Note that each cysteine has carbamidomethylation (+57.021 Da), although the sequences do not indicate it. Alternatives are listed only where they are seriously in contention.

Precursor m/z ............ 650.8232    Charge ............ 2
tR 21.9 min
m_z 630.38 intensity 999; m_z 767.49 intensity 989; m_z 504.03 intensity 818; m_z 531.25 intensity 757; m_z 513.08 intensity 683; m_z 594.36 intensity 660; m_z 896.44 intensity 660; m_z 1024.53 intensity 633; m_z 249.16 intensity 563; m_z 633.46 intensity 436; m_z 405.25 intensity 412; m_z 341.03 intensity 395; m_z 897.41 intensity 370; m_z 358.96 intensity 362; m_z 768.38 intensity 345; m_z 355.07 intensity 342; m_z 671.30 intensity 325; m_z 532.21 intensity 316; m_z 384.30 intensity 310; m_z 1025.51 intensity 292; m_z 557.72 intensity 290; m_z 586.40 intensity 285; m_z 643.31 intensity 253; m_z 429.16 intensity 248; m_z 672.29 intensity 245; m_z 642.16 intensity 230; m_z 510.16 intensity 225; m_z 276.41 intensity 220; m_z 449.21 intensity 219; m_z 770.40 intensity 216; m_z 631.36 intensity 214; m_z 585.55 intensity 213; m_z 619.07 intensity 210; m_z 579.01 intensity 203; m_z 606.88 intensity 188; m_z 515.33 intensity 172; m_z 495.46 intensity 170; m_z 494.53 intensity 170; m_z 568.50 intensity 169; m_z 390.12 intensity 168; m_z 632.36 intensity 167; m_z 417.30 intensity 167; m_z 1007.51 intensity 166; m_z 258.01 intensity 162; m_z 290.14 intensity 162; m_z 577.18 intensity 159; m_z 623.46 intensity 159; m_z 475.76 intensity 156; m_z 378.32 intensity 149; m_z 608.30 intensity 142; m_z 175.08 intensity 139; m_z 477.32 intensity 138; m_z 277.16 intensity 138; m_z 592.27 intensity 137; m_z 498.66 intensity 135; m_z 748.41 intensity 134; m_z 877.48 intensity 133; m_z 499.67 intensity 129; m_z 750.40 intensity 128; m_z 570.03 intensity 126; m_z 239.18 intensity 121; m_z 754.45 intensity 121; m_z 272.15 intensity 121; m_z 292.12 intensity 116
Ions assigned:
- 175.08: y1
- 249.16: a2
- 272.15: y2-NH3
- 277.16: b2
- 384.30: y6²⁺
- 405.25: b3
- 417.30: y3
- 513.08: y8²⁺
- 531.25: y4
- 532.21: y4 iso1
- 594.36: y9²⁺
- 630.38: y5
- 631.36: y5 iso1
- 643.31: a5
- 671.30: b5
- 750.40: y6-NH3
- 767.49: y6
- 768.38: y6 iso1
- 770.40: b6
- 896.44: y7
- 897.41: y7 iso1
- 1007.51: y8-NH3
- 1024.53: y8
- 1025.51: y8 iso1
Best hit: LYQEHVNQNR
How sure: 0.99
Alternative assignments: none found
Modified residues: none
Precursor error: -0.1 ppm
Explained intensity: 54%
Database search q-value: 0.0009
Measured neutral mass: 1299.632 Da
Residues whose order the peaks leave open: Q8-N9

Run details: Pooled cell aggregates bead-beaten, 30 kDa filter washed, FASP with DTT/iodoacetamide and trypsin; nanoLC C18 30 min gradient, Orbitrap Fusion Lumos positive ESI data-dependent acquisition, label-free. Sample details: organism: enrichment culture (Acetobacterium wieringae and Comamonas sp.); material: cells; medium: H2/bicarbonate minimal medium; treatment: isoprene; time: 10 days. Proteolysis: trypsin. Spectra were recorded on Orbitrap Fusion Lumos using HCD fragmentation. MS2 resolution: low (0.5 m/z tolerance).